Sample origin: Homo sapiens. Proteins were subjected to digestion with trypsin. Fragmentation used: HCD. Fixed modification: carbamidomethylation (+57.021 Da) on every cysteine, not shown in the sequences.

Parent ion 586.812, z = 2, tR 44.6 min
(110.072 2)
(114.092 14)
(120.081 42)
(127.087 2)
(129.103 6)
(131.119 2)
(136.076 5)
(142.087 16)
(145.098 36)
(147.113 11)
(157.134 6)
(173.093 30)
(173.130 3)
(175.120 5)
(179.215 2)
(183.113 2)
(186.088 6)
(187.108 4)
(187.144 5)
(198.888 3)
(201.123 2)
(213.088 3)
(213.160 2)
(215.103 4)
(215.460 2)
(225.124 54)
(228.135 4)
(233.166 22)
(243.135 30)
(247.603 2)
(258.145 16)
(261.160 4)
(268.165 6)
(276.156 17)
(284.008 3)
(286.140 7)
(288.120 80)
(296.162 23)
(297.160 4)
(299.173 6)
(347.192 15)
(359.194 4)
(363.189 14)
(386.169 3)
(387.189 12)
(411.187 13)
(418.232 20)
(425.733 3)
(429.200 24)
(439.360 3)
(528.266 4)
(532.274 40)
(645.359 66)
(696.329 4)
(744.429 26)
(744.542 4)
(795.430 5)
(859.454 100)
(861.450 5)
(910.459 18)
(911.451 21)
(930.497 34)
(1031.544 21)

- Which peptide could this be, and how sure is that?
  [+42.0106]-VTADVINAAEK
Conf.: near certain
Alternatives: none in contention

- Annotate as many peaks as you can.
  859.45 -> y8; 288.12 -> internal TAD; 645.36 -> y6; 225.12 -> b2-18; 532.27 -> y5; 145.10 -> internal TA-28; 930.50 -> y9; 243.14 -> b2; 173.09 -> internal TA; 744.43 -> y7; 429.20 -> b4; 296.16 -> b3-18; 1031.54 -> y10; 418.23 -> y4; 276.16 -> y2; 142.09 -> b1; 258.15 -> y2-18; 347.19 -> y3; 114.09 -> a1; 411.19 -> b4-18; 387.19 -> internal TADV; 147.11 -> y1; 286.14 -> internal ADV; 129.10 -> y1-18; 186.09 -> internal NA; 299.17 -> internal INA; 228.14 -> internal IN; 215.10 -> internal DV; 187.11 -> internal DV-28; 528.27 -> b5; 386.17 -> internal NAAE; 213.16 -> internal VI